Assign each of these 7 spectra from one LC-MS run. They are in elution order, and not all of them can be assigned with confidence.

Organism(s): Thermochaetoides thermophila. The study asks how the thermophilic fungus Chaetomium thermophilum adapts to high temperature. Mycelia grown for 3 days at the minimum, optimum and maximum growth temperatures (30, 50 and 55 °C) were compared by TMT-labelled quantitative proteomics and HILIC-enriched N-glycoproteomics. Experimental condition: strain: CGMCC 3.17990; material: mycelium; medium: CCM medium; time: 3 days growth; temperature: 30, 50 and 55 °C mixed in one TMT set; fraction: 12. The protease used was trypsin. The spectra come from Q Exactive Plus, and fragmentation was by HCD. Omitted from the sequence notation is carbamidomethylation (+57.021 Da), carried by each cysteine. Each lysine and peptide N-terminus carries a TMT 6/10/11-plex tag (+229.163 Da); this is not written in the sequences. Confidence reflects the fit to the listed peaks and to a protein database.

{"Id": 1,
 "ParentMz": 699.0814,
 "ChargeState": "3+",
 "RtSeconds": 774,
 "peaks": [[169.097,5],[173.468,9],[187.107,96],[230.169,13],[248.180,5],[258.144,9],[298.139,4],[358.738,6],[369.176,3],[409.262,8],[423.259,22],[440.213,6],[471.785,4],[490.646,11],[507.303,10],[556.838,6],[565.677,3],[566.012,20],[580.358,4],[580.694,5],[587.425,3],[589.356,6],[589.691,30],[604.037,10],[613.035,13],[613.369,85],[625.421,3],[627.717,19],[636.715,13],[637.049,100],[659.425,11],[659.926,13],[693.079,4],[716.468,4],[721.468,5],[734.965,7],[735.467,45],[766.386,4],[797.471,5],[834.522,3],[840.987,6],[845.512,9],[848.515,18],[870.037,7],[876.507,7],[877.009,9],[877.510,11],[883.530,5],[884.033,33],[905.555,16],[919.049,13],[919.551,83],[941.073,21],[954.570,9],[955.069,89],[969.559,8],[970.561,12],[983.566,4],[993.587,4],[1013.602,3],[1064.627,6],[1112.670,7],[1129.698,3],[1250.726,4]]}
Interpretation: KEEPAVKPEAAAPA
Assignment confidence: 0.99
Alternatives: none
Molecular formula: C86[13C]12H162N19[15N]3O27 | Explained intensity: 49% | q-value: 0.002 | Protein: Meiotic expression up-regulated protein 6 PH domain-containing protein (CTHT_0073550, G0SHV9) | Order not shown by the fragments: P8-E9, P13-A14
What each peak is: 169.097 [y2-H2O], 187.107 [y2], 230.169 [tag ion], 258.144 [y3], 298.139 [int(EPA)], 358.738 [b2^2], 369.176 [int(PEAA)], 423.259 [b3^2], 440.213 [int(PEAAA)], 471.785 [b4^2], 507.303 [b5^2], 556.838 [b6^2], 587.425 [b1], 625.421 [int(PAVK)], 693.079 [prec-H2O^3], 716.468 [b2], 735.467 [b7^2], 845.512 [b3], 848.515 [b9^2], 884.033 [b10^2], 919.551 [b11^2], 955.069 [b12^2], 983.566 [y8], 1013.602 [b5], 1064.627 [y9-H2O], 1112.670 [b6], 1250.726 [y11]

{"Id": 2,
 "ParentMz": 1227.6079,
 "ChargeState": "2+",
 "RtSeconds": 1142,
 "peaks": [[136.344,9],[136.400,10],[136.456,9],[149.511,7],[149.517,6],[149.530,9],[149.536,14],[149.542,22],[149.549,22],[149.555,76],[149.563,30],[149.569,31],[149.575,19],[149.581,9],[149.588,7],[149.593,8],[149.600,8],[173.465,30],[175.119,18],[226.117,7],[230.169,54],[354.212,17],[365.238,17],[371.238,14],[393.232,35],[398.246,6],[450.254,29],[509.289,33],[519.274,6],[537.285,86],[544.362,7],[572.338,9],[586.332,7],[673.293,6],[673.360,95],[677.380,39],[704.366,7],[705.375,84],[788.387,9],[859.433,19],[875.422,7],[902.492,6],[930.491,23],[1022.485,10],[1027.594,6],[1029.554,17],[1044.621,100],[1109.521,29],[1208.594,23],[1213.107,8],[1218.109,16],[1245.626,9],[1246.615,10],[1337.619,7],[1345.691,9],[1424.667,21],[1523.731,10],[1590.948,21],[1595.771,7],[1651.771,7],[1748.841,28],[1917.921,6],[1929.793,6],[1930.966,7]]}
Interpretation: YGSPAPGAVSEVSYADSSQPVR isolated at M+1
Assignment confidence: 0.99
Alternatives: none
Molecular formula: C104[13C]4H166N27[15N]O37 | Explained intensity: 58% | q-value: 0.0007 | Protein: MARVEL domain-containing protein (CTHT_0029210, G0S833) | Order not shown by the fragments: P4-A5, P6-A8, S18-Q19, P20-V21
What each peak is: 175.119 [y1], 226.117 [int(QP)], 230.169 [tag ion], 354.212 [y3-NH3], 365.238 [a1], 371.238 [y3], 393.232 [b1], 450.254 [b2], 509.289 [a3], 519.274 [b3-H2O], 537.285 [b3], 586.332 [y5], 673.360 [y6], 677.380 [a5], 705.375 [b5], 788.387 [y7], 859.433 [y8], 902.492 [a8], 930.491 [b8], 1022.485 [y9], 1029.554 [b9], 1109.521 [y10], 1208.594 [y11], 1218.109 [prec-H2O^2], 1245.626 [b11], 1337.619 [y12], 1424.667 [y13], 1523.731 [y14], 1748.841 [y17]

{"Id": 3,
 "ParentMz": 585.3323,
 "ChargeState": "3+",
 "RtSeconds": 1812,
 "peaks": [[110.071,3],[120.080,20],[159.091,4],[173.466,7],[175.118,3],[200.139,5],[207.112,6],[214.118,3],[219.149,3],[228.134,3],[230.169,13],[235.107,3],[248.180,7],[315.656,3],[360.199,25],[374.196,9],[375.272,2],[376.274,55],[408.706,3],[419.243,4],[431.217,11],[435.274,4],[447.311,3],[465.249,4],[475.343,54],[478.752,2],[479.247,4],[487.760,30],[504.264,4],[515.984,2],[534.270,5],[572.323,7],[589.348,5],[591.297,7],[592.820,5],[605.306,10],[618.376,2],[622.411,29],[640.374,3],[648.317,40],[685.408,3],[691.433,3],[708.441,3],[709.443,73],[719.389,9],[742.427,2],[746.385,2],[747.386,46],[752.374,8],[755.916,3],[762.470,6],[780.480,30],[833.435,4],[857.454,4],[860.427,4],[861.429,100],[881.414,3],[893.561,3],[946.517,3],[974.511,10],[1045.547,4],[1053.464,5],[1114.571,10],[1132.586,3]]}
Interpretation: Q(-17.03)YSGVNLASFVK
Assignment confidence: 0.75
Alternatives: anything else (prob. 0.25)
What each peak is: 120.080 [imm. F], 200.139 [int(NL-CO)], 207.112 [int(SF-CO)], 214.118 [int(VN)], 228.134 [int(NL)], 230.169 [tag ion], 235.107 [int(SF)], 376.274 [y1], 475.343 [y2], 504.264 [b2], 591.297 [b3], 622.411 [y3], 648.317 [b4], 691.433 [y4-H2O], 709.443 [y4], 719.389 [a5], 747.386 [b5], 762.470 [y5-H2O], 780.480 [y5], 833.435 [a6], 861.429 [b6], 893.561 [y6], 946.517 [a7], 974.511 [b7], 1045.547 [b8], 1114.571 [b9-H2O], 1132.586 [b9]

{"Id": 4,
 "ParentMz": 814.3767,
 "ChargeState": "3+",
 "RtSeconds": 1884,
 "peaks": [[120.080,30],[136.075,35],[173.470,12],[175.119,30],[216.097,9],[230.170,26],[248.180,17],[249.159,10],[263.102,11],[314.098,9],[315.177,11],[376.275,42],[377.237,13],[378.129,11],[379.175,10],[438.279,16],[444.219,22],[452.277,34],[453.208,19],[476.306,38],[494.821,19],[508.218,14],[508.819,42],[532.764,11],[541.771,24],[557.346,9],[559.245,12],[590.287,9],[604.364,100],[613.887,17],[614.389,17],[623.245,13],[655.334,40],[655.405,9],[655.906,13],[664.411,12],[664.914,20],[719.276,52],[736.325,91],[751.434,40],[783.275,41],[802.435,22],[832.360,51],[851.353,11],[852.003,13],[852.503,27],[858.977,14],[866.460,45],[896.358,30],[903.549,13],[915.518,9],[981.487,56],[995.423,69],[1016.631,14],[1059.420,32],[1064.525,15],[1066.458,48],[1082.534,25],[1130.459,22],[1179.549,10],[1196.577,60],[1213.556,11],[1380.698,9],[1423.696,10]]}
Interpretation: FVQFDDTNLAYLCDEGM(+15.99)R isolated at M+2
Assignment confidence: 0.99
Alternatives: none
Molecular formula: C103[13C]4H160N25[15N]O35S2 | Explained intensity: 61% | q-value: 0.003 | Protein: Cobalamin-independent methionine synthase MetE C-terminal/archaeal domain-containing protein (CTHT_0019270, G0S313) | Order not shown by the fragments: G16-M17
What each peak is: 120.080 [imm. F], 136.075 [imm. Y], 175.119 [y1], 216.097 [int(TN)], 230.170 [tag ion], 263.102 [int(FD)], 315.177 [y3-CH4SO], 377.237 [b1], 378.129 [int(FDD)], 379.175 [y3], 444.219 [y4-CH4SO], 476.306 [b2], 508.218 [y4], 559.245 [y5-CH4SO], 604.364 [b3], 623.245 [y5], 719.276 [y6-CH4SO], 751.434 [b4], 783.275 [y6], 832.360 [y7-CH4SO], 866.460 [b5], 896.358 [y7], 981.487 [b6], 995.423 [y8-CH4SO], 1059.420 [y8], 1064.525 [b7-H2O], 1066.458 [y9-CH4SO], 1082.534 [b7], 1130.459 [y9], 1179.549 [b8-NH3], 1196.577 [b8], 1380.698 [b10]

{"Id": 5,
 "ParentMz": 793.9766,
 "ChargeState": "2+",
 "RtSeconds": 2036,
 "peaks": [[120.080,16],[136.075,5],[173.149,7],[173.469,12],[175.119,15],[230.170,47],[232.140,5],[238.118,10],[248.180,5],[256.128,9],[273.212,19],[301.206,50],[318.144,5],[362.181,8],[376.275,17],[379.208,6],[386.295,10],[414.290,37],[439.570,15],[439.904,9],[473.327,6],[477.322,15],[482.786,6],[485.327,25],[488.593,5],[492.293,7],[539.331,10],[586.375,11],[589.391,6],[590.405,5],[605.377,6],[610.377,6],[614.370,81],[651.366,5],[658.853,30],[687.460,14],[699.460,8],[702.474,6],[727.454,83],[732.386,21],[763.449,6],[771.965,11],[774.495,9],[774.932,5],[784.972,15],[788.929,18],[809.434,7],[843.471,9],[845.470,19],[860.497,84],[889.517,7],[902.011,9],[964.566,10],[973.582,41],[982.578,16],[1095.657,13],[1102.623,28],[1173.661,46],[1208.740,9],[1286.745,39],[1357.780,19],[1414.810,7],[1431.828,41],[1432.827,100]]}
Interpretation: ALAELPGTLLFGR
Assignment confidence: 0.99
Alternatives: none
Molecular formula: C71[13C]4H124N17[15N]O19 | Explained intensity: 62% | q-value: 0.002 | Protein: RRM domain-containing protein (CTHT_0055330, G0SBZ4) | Order not shown by the fragments: G7-T8
What each peak is: 120.080 [imm. F], 175.119 [y1], 230.170 [tag ion], 232.140 [y2], 238.118 [int(PGT-H2O)], 256.128 [int(PGT)], 273.212 [a1], 301.206 [b1], 362.181 [y3-NH3], 379.208 [y3], 386.295 [a2], 414.290 [b2], 485.327 [b3], 492.293 [y4], 586.375 [a4], 605.377 [y5], 614.370 [b4], 699.460 [a5], 727.454 [b5], 763.449 [y7], 784.972 [prec-H2O^2], 843.471 [y8-NH3], 860.497 [y8], 964.566 [b8-H2O], 973.582 [y9], 982.578 [b8], 1095.657 [b9], 1102.623 [y10], 1173.661 [y11], 1208.740 [b10], 1286.745 [y12]

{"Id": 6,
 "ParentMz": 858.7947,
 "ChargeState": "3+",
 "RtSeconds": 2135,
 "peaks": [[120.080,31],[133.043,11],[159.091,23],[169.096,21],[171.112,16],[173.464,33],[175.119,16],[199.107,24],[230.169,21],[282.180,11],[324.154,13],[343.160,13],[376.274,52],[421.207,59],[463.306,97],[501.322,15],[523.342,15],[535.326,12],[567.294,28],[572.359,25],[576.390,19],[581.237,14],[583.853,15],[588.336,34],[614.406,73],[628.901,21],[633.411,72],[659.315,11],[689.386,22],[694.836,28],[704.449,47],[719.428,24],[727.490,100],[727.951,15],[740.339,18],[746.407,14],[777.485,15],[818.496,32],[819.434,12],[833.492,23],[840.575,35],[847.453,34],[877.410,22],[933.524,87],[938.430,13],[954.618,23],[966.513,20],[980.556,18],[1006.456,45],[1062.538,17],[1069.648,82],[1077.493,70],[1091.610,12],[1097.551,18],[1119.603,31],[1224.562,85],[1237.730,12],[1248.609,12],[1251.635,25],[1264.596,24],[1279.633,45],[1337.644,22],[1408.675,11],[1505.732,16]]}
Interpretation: IASIILNDPALFAEW(+31.99)QENLR
Assignment confidence: 0.85
Alternatives: anything else (prob. 0.15)
Molecular formula: C114[13C]4H185N28[15N]O35 | Explained intensity: 38% | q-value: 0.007 | Protein: Aspartate aminotransferase (CTHT_0031520, G0S4M3) | Order not shown by the fragments: I1-S3, W15-L19
What each peak is: 120.080 [imm. F], 159.091 [imm. W], 175.119 [y1], 230.169 [tag ion], 282.180 [int(PAL)], 343.160 [int(LND)], 501.322 [b3], 614.406 [b4], 727.490 [b5], 840.575 [b6], 877.410 [y6], 954.618 [b7], 1006.456 [y7], 1069.648 [b8], 1077.493 [y8], 1224.562 [y9], 1237.730 [b10], 1337.644 [y10], 1408.675 [y11], 1505.732 [y12]

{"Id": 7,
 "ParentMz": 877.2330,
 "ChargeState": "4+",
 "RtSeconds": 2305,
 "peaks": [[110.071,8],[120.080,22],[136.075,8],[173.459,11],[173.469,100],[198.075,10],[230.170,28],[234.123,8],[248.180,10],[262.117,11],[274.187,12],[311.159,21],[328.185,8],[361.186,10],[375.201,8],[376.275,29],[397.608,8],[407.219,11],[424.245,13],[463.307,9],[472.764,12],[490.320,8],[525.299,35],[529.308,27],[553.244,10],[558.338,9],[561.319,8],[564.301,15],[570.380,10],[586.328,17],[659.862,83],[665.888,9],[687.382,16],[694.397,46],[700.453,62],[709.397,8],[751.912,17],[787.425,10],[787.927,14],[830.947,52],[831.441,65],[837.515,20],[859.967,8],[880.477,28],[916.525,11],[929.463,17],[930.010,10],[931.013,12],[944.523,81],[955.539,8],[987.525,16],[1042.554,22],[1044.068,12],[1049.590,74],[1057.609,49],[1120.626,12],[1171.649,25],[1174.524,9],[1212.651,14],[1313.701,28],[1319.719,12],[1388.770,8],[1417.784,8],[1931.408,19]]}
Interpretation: SALGESGLINFVLDVVSADGPLAPDHPLNK isolated at M+2
Assignment confidence: 0.99
Alternatives: none
Molecular formula: C152[13C]8H257N37[15N]2O48 | Explained intensity: 59% | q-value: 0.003 | Protein: Large ribosomal subunit protein mL50 (CTHT_0044990, G0S991) | Order not shown by the fragments: S1-G4, S6-G7, F11-V12, P21-L22, P24-D25, P27-L28
What each peak is: 110.071 [imm. H], 120.080 [imm. F], 230.170 [tag ion], 234.123 [int(NF-CO)], 262.117 [int(NF)], 328.185 [int(VLD)], 361.186 [int(NFV)], 375.201 [int(INF)], 376.275 [y1], 490.320 [y2], 525.299 [y7^2], 558.338 [b4], 665.888 [y10^2], 687.382 [b5], 694.397 [y11^2], 700.453 [y4], 751.912 [y12^2], 787.425 [y13^2], 787.927 [y13^2 13C], 830.947 [y14^2], 831.441 [b7], 837.515 [y5], 880.477 [y15^2], 916.525 [a8], 930.010 [y16^2], 944.523 [b8], 987.525 [y17^2], 1044.068 [y18^2], 1049.590 [y7], 1057.609 [b9], 1120.626 [y8], 1171.649 [b10], 1417.784 [b12]